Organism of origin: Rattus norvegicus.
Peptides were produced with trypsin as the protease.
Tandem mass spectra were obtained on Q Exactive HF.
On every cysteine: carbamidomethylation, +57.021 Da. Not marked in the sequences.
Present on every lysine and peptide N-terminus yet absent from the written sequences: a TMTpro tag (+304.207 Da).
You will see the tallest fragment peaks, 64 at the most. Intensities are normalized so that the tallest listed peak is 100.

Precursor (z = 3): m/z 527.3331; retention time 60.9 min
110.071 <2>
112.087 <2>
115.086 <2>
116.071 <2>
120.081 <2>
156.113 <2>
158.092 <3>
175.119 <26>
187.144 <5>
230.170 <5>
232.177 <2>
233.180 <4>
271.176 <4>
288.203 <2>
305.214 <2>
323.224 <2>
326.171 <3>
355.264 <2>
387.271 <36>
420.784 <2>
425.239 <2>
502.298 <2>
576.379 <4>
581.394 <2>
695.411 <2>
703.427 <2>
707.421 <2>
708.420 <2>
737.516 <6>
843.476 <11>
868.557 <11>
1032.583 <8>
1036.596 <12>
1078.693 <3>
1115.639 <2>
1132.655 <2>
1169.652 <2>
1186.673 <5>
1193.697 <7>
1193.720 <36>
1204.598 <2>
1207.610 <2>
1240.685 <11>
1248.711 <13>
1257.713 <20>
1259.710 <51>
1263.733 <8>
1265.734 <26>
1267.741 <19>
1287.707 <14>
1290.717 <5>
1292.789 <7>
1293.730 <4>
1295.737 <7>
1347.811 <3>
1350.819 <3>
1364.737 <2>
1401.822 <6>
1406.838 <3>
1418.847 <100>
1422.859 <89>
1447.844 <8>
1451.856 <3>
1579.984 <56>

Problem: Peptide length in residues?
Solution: The peptide is 8 residues long.

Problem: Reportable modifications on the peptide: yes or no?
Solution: No, there is none to report.

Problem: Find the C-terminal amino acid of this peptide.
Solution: R, arginine.

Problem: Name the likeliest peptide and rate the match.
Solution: KMPLDVLR
Reliability: confident

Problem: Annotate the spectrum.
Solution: 175.119 y1, 288.203 y2, 387.271 y3, 502.298 y4, 843.476 y7, 737.516 b1, 868.557 b2, 1078.693 b4, 1193.720 b5, 1292.789 b6, 158.092 y1-17, 271.176 y2-17, 695.411 y6-17, 1579.984 p, 326.171 int PLD, 425.239 int PLDV, 112.087 Imm-R-17, 305.214 tag ion

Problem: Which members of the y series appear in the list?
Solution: y1, y2, y3, y4 and y7.